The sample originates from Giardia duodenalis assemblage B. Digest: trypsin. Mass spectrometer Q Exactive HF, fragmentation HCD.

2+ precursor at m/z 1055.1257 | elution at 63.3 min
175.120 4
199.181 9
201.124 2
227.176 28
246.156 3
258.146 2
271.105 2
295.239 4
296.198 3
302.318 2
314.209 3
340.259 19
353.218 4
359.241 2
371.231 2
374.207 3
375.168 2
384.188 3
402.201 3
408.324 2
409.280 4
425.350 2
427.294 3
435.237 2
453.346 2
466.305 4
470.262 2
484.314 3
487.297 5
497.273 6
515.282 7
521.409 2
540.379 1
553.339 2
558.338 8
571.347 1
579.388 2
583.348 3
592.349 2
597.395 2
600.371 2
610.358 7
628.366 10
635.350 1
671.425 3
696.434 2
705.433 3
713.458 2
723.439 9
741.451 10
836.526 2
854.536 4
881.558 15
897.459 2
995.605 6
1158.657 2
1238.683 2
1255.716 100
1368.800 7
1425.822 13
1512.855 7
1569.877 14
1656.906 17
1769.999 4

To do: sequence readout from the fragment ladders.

The precursor ion (m/z 1055.1257, charge 2+) has a neutral mass of 2108.237 Da.

Start at 19.018 (water plus a proton) and follow the y series from the C-terminus:
y1 175.120: +156.102 = R
y2 246.156: +71.036 = A
y3 359.241: +113.085 = L/I
y4 487.297: +128.056 = Q
y5 558.338: +71.041 = A
y6 671.425: +113.087 = L/I
y8 881.558: +210.133 = a gap, perhaps L/I + P
y9 995.605: +114.047 = N
y10 1158.657: +163.052 = Y
y11 1255.716: +97.059 = P
y12 1368.800: +113.084 = L/I
y13 1425.822: +57.022 = G
y14 1512.855: +87.033 = S
y15 1569.877: +57.022 = G
y16 1656.906: +87.029 = S
y17 1769.999: +113.093 = L/I
Whole peptide (MH+) minus the last y ion: 339.25 = a stretch that the mass alone does not identify

b ladder (N-terminus first), start = proton (1.007):
b2 227.176: +226.169 = tentatively L/I + L/I
b3 340.259: +113.083 = L/I
b4 453.346: +113.087 = L/I
b5 540.379: +87.033 = S
b6 597.395: +57.016 = G
b8 741.451: +144.056 = a gap, perhaps G + S
b9 854.536: +113.085 = L/I

That gives {226.169}LLSGSGLPYN{210.133}LAQLAR; these steps do not settle the rest. L = Leu or Ile.

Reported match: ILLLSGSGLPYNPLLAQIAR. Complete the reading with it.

226.169: IL, 226.168 by calculation
210.133: PL, 210.137 by calculation
Its calculated mass is 2108.236 Da, and the precursor gives 2108.237.

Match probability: 99%
Identified fragments:
- 175.12: y1
- 246.16: y2
- 359.24: y3
- 487.30: y4
- 558.34: y5
- 671.43: y6
- 881.56: y8
- 995.61: y9
- 1158.66: y10
- 1255.72: y11
- 628.37: y11++
- 1368.80: y12
- 1425.82: y13
- 1512.86: y14
- 1569.88: y15
- 1656.91: y16
- 1770.00: y17
- 227.18: b2
- 340.26: b3
- 453.35: b4
- 540.38: b5
- 597.40: b6
- 741.45: b8
- 854.54: b9
- 1238.68: y11-NH3
- 579.39: b6-H2O
- 723.44: b8-H2O
- 836.53: b9-H2O
- 199.18: a2
- 425.35: a4
- 713.46: a8
- 201.12: internal LS
- 258.15: internal LSG
- 296.20: internal LLS-H2O
- 314.21: internal LLS
- 371.23: internal LLSG
- 374.21: internal LPY
- 375.17: internal PYN
- 427.29: internal LLLS